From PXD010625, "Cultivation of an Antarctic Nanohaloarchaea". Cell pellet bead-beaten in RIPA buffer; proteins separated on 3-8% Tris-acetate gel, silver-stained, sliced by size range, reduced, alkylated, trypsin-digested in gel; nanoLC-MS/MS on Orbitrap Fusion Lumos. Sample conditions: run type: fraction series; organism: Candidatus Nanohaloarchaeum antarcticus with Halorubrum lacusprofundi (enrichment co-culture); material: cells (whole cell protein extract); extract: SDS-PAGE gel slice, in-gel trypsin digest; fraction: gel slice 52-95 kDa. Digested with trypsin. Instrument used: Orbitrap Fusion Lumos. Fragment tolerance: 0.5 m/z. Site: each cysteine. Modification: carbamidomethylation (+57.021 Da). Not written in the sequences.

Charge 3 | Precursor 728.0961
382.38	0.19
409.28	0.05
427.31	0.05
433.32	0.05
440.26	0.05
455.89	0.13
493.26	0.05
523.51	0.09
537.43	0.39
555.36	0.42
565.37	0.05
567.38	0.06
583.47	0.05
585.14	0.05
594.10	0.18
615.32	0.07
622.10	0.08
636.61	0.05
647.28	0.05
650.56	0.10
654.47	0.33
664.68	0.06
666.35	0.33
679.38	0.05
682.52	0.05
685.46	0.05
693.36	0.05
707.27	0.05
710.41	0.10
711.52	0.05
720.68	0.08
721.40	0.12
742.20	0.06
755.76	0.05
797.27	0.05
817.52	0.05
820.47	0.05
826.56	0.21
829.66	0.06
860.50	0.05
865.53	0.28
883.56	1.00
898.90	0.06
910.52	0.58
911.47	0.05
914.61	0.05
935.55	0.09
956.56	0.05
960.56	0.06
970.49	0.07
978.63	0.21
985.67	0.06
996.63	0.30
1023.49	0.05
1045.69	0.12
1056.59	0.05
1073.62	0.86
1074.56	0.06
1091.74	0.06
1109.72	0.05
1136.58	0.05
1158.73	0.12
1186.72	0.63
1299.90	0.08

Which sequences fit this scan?
RPADLLPFYLLGTAVPVIAR (99%)

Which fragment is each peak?
382.38 [b7²⁺] | 440.26 [b4] | 455.89 [b8²⁺] | 537.43 [b9²⁺ or y5-H2O] | 555.36 [y5] | 594.10 [b10²⁺] | 650.56 [b11²⁺] | 654.47 [y6] | 666.35 [b6] | 710.41 [y13²⁺] | 720.68 [b13-H2O²⁺] | 826.56 [y8] | 865.53 [y9-H2O] | 883.56 [y9] | 910.52 [b8] | 911.47 [b8 isotope] | 978.63 [y10-H2O] | 996.63 [y10] | 1045.69 [a9] | 1056.59 [b9-NH3] | 1073.62 [b9] | 1074.56 [b9 isotope] | 1091.74 [y11-H2O] | 1109.72 [y11] | 1158.73 [a10] | 1186.72 [b10] | 1299.90 [b11]

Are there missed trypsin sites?
No, none.

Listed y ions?
y5, y6, y8, y9, y10, y11 and y13.

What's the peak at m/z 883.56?
You are looking at y9 at m/z 883.56, which corresponds to the last 9 residues (GTAVPVIAR), charge 1+.

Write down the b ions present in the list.
b4, b6, b7, b8, b9, b10 and b11.